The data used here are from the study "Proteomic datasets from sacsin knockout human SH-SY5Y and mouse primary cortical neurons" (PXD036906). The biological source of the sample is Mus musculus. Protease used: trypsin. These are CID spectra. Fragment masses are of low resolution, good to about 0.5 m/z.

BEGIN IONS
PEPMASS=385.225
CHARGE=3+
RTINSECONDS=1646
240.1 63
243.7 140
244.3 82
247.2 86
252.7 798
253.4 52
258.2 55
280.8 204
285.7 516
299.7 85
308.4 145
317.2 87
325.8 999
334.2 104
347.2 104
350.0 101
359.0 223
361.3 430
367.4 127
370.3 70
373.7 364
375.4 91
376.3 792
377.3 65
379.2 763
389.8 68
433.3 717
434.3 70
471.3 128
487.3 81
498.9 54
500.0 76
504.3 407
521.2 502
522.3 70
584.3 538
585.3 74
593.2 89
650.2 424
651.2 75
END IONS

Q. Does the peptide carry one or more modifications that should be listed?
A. Yes. Modification entry: a TMT 6/10/11-plex tag on the N-terminus and a TMT 6/10/11-plex tag on K7.

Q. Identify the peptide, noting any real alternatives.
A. [TMT6plex]-ESGFAGK[TMT6plex] (prob. 95%)

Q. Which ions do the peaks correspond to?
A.
mz,ion
325.8,b4++
376.3,y1+
379.2,precursor-H2O+++
433.3,y2+
361.3,b5++
650.2,b4+
504.3,y3+
487.3,y3-NH3+
651.2,b4+ M+1
434.3,y2+ M+1
377.3,y1+ M+1

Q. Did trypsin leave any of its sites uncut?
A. No missed sites.

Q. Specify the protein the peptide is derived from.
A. GMP synthase [glutamine-hydrolyzing] (Gmps, Q3THK7), residues 601 to 607.

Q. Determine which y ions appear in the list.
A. y1, y2 and y3.

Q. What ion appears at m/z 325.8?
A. m/z 325.8 corresponds to b4++, i.e. the first 4 residues (ESGF), charge 2+.